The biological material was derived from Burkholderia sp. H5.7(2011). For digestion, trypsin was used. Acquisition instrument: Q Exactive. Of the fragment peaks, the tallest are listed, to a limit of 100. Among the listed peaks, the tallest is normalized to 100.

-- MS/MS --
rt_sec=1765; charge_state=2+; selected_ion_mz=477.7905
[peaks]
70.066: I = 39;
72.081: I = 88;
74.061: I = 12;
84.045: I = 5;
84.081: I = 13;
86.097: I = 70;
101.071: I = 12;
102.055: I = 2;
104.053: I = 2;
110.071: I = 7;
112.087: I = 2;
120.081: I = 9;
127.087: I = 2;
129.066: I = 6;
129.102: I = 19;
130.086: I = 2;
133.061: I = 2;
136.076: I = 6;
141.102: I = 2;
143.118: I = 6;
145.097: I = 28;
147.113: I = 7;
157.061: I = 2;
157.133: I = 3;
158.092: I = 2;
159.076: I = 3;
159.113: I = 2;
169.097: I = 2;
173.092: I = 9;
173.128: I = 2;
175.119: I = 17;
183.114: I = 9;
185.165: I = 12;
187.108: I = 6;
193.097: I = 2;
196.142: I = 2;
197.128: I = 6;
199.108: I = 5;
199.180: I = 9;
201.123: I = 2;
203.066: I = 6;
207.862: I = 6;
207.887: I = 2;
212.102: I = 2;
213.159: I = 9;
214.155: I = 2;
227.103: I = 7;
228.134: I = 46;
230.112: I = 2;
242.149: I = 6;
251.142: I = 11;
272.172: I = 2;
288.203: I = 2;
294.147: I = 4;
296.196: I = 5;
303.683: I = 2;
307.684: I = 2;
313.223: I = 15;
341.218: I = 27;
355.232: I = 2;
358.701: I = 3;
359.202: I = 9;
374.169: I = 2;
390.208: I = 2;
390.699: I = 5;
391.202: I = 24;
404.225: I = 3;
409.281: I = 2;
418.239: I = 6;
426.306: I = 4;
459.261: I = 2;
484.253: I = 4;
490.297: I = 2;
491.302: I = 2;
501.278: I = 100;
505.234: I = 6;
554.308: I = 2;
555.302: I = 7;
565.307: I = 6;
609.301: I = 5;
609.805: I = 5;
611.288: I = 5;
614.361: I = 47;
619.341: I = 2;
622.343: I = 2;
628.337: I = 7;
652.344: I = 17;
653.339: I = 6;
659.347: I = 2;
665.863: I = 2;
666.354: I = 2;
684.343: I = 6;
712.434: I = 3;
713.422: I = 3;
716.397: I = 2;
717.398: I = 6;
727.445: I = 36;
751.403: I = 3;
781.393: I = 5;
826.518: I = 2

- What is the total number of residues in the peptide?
  10 amino acid residues.

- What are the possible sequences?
  GAVILPAGTR, probability 99%

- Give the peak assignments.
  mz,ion
175.119,y1
404.225,y4
501.278,y5
251.142,y5^2
614.361,y6
307.684,y6^2
727.445,y7
826.518,y8
129.066,b2
228.134,b3
341.218,b4
158.092,y1-NH3
484.253,y5-NH3
101.071,a2
313.223,a4
141.102,PA-CO internal
159.076,GT internal
169.097,PA internal
185.165,VI-CO internal
212.102,AGT-H2O internal
213.159,VI internal
230.112,AGT internal
70.066,imm(P)
72.081,imm(V)
74.061,imm(T)
86.097,imm(L/I)
112.087,imm(R-NH3)

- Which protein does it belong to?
  Molybdopterin molybdenumtransferase (DM43_3812, A0AA89CJ72, Burkholderia cepacia), residues 152 to 161; the same sequence is also encoded elsewhere (other genes: 12).

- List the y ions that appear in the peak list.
  y1, y4, y5, y6, y7 and y8.